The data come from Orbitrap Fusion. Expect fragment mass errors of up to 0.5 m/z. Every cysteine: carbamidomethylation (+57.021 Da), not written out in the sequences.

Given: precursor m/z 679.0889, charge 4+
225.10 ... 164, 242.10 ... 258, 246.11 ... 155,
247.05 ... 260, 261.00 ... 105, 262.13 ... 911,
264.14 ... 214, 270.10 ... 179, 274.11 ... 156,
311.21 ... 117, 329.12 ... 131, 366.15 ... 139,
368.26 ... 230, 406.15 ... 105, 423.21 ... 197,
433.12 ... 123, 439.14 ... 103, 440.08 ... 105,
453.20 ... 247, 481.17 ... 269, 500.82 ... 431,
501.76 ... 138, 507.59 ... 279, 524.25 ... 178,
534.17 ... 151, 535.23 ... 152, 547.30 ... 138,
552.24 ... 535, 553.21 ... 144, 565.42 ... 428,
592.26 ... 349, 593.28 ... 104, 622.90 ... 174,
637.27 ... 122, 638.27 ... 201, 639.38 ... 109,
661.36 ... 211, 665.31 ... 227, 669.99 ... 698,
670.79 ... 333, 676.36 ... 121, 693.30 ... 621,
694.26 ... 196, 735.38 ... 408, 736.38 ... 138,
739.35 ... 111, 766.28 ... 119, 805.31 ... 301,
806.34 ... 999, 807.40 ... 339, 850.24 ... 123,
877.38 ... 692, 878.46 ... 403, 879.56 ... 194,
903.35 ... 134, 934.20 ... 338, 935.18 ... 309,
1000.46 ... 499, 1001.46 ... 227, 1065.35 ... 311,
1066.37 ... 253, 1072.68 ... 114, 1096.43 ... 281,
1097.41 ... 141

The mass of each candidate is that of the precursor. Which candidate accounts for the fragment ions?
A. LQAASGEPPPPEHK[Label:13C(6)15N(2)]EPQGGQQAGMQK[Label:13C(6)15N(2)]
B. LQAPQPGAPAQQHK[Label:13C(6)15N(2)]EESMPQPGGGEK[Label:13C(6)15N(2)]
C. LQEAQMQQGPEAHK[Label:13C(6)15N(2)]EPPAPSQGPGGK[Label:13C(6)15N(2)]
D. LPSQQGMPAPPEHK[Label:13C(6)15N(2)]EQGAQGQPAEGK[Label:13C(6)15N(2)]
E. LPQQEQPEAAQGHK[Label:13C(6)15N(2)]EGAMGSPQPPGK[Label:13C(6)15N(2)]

(C)

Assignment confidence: near certain
Peak assignments: 225.10 b(2)-NH3; 242.10 b(2); 366.15 y(4); 368.26 y(8)++; 423.21 y(5); 500.82 y(11)++; 534.17 y(6)-NH3; 535.23 y(16)+++; 552.24 b(5)-H2O; 553.21 b(5)-H2O isotope; 565.42 y(12)++; 638.27 y(7); 639.38 y(7) isotope; 735.38 y(8); 736.38 y(8) isotope; 806.34 y(9); 807.40 y(9) isotope; 903.35 y(10); 1000.46 y(11); 1001.46 y(11) isotope; 1072.68 y(21)++